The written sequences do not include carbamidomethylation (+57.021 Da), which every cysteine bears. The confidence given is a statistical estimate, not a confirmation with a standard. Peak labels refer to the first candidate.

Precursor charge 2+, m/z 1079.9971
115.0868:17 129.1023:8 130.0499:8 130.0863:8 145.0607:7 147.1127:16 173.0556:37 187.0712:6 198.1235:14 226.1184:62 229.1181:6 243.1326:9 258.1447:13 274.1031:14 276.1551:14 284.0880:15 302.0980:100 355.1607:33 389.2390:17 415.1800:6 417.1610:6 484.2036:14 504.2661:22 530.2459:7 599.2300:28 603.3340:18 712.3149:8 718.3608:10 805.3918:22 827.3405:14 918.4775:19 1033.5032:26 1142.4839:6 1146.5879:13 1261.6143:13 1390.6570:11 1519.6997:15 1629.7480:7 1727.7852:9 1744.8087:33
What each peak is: 147.1127 is y1, 276.1551 is y2, 389.2390 is y3, 504.2661 is y4, 603.3340 is y5, 718.3608 is y6, 805.3918 is y7, 918.4775 is y8, 1033.5032 is y9, 1146.5879 is y10, 1261.6143 is y11, 1390.6570 is y12, 1519.6997 is y13, 1744.8087 is y15, 173.0556 is b2, 302.0980 is b3, 415.1800 is b4, 129.1023 is y1-H2O, 130.0863 is y1-NH3, 258.1447 is y2-H2O, 1629.7480 is y14-H2O, 1727.7852 is y15-NH3, 284.0880 is b3-H2O, 145.0607 is a2, 274.1031 is a3, 187.0712 is internal-GE, 198.1235 is internal-PQ-CO, 226.1184 is internal-PQ, 229.1181 is internal-DI, 243.1326 is internal-EL, 355.1607 is internal-PQE, 417.1610 is internal-SDVD, 484.2036 is internal-PQEE, 599.2300 is internal-PQEED, 712.3149 is internal-PQEEDI
Candidates, best first:
  DGELPQEEDIDLSDVDLEK (99%)
Modified residues: none | Elemental formula: C90H143N21O40 | Precursor mass error: -0.2 ppm | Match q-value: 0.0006 | Precursor neutral mass: 2157.980 Da | Stretches of unproven order: D1-G2, P5-Q6

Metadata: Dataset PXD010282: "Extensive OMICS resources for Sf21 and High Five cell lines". Species listed for the study: Spodoptera frugiperda and Trichoplusia ni. Recorded for this sample: strain: Sf21; material: cells; extract: tryptic peptides, high pH reversed-phase prefractionated; method: MaxQuant Andromeda peak list, HCD FTMS. Digestion enzyme: trypsin. Fragment m/z values are singly charged equivalents where a charge could be assigned, and as recorded otherwise.